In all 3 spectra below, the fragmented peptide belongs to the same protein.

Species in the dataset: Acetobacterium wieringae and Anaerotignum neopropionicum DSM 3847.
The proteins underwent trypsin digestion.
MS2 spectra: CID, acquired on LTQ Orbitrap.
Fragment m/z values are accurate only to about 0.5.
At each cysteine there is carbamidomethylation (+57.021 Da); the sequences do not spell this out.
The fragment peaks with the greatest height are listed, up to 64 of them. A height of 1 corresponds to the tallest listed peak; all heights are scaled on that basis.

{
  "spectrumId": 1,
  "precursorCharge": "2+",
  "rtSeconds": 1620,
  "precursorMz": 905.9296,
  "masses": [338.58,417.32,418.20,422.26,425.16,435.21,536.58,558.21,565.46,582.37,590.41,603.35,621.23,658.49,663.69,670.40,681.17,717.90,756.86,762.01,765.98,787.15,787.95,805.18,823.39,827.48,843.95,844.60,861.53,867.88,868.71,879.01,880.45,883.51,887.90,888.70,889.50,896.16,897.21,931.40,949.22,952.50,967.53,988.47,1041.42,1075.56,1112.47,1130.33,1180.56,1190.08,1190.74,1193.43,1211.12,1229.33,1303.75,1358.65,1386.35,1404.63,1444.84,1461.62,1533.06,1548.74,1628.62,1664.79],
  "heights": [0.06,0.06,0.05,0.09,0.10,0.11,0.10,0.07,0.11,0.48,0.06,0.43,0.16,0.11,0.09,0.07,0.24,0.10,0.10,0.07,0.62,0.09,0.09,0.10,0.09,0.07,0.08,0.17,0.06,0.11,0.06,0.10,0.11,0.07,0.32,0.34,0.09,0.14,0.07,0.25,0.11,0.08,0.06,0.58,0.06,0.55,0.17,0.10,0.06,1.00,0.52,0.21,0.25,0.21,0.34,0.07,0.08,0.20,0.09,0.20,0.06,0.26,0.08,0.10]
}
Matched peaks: y4 at 435.21; y5 at 582.37; y6 at 681.17; y7 at 844.60; y8 at 931.40; y9 at 988.47; y10 at 1075.56; y11 at 1190.74; y12 at 1303.75; y13 at 1404.63; y14 at 1461.62; y15 at 1548.74; b6 at 621.23; b8 at 823.39; b9 at 880.45; b10 at 967.53; b11 at 1130.33; b12 at 1229.33; b16 at 1664.79; y4-H2O at 417.32; y7-NH3 at 827.48; y15-H2O^2+ at 765.98; b6-H2O at 603.35; b11-H2O at 1112.47; b13-H2O at 1358.65
Plausible peptides:
#1 VYSGTIDSGSYVFNSSK - 99%

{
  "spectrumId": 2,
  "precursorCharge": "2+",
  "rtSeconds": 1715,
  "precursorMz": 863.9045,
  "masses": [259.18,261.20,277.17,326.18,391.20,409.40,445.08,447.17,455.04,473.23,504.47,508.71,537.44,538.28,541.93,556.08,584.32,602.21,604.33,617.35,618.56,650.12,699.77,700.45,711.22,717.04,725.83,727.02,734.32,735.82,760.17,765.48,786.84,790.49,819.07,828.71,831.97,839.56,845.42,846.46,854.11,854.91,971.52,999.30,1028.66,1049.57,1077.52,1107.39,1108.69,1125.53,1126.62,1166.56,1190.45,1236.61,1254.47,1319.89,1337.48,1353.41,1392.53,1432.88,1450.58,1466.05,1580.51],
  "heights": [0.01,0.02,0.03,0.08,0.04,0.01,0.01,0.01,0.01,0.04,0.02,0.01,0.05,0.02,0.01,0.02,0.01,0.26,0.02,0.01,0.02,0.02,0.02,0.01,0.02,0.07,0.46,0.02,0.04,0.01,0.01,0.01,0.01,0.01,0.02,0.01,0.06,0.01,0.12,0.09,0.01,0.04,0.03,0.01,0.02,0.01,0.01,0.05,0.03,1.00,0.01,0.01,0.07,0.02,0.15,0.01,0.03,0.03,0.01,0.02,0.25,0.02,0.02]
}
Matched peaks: y4 at 537.44; y5 at 650.12; y8 at 971.52; y9 at 1028.66; y10 at 1125.53; y11 at 1254.47; y13 at 1450.58; y13^2+ at 725.83; b2 at 277.17; b4 at 473.23; b5 at 602.21; b11 at 1190.45; b12 at 1337.48; b14 at 1580.51; y10-H2O at 1107.39; y10-NH3 at 1108.69; y13-H2O^2+ at 717.04; prec-H2O^2+ at 854.91; y4 isotope at 538.28; y10 isotope at 1126.62
Plausible peptides:
#1 M(+15.99)EPVEPGTGYIFENK - 99%

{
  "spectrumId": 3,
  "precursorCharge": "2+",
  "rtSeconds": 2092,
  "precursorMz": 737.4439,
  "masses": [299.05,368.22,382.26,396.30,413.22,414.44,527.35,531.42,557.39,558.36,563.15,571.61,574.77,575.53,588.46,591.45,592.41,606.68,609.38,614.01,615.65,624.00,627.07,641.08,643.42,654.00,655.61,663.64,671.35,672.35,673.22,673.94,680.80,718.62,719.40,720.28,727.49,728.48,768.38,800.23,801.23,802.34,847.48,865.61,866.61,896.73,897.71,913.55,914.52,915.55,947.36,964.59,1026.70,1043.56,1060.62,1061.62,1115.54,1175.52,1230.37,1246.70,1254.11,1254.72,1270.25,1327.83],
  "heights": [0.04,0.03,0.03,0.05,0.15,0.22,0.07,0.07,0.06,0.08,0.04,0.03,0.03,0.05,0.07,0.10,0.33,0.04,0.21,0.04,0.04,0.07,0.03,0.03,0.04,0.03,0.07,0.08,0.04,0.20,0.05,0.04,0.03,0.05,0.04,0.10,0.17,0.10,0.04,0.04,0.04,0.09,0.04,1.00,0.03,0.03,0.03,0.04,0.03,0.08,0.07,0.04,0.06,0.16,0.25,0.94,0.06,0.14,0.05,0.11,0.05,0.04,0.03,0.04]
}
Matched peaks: y4 at 414.44; y5 at 527.35; y6 at 655.61; y7 at 768.38; y8 at 865.61; y9 at 964.59; y10 at 1061.62; y11 at 1175.52; y11^2+ at 588.46; y12 at 1246.70; y12^2+ at 624.00; b4 at 413.22; b6 at 609.38; b10 at 1060.62; b13 at 1327.83; b6-H2O at 591.45; b6-NH3 at 592.41; b8-NH3 at 802.34; b10-NH3 at 1043.56; y8 isotope at 866.61
Plausible peptides:
#1 LNANPVPIQLPIGK - 99%

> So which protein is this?
Elongation factor G (fusA_2, A0A1F2PEN7, Acetobacterium wieringae).

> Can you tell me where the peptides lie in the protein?
LNANPVPIQLPIGK (155-168), VYSGTIDSGSYVFNSSK (329-345), MEPVEPGTGYIFENK (512-526).

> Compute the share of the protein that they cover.
Residue count: 46 covered of 691 total (7%).